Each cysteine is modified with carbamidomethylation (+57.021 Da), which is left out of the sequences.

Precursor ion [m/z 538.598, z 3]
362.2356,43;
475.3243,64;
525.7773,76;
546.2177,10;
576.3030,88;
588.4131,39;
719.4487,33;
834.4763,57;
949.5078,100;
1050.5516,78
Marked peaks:
475.32 → y4
588.41 → y5 +I
719.45 → y6 +M
834.48 → y7 +D
949.51 → y8 +D
1050.55 → y9 +T
525.78 → y9(2+)
576.30 → y10(2+) +T
546.22 → b5-18
Putative peptide: EADFTTDDMILSKK, firm, 99%
Mods: none
Chemical formula: C69H112N16O26S
Monoisotopic mass: 1612.7654 Da
Share of listed intensity explained: 93%

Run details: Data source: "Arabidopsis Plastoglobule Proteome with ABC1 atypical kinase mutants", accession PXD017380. Sample source (organism): Arabidopsis thaliana. The digestion used trypsin. For these measurements the instrument was Q Exactive.